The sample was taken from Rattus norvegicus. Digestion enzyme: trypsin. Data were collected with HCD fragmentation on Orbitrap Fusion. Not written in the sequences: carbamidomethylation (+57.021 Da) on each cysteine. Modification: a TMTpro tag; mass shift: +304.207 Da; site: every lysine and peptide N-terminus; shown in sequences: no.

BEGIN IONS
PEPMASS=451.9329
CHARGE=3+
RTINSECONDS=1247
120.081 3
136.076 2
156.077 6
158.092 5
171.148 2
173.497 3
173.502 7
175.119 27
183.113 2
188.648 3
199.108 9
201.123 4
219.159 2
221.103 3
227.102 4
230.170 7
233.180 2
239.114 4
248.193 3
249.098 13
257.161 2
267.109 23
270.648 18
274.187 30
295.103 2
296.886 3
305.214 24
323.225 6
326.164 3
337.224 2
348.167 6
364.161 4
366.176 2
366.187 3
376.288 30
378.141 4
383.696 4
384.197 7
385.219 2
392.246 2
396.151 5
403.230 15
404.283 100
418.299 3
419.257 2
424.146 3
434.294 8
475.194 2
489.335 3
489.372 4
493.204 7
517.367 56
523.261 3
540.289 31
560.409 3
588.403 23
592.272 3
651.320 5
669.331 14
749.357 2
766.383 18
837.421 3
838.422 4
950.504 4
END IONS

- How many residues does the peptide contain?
  9 residues.

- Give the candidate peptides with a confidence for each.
  VLAPEHEVR (very strong, 99%)

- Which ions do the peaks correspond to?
  y1 175.12, y2 274.19, y3 403.23, y4 540.29, y4^2 270.65, y5 669.33, y6 766.38, y6^2 383.70, y7 837.42, y8 950.50, b1 404.28, b2 517.37, b3 588.40, y1-17 158.09, y2-17 257.16, y3-18 385.22, y4-17 523.26, y5-18 651.32, y5-18^2 326.16, y6-17 749.36, a1 376.29, a2 489.37, a3 560.41, internal-PE-28 199.11, internal-PE 227.10, internal-EH-28 239.11, internal-EH-18 249.10, internal-EH 267.11, internal-HEV-18 348.17, internal-PEH 364.16, internal-HEV 366.18, internal-EHE-18 378.14, internal-EHE 396.15, internal-PEHE 493.20, internal-PEHEV 592.27, whole tag 305.21, y7 M+1 838.42

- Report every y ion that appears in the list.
  y1, y2, y3, y4, y5, y6, y7 and y8.

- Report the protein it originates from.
  Intraflagellar transport 43 (Ift43, A0A8I5ZRK4), residues 187 to 195; number of other genes with the same peptide: 1.

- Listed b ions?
  b1, b2 and b3.

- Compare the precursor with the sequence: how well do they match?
  Compared with the calculated m/z (451.9318), the error amounts to +2.3 ppm.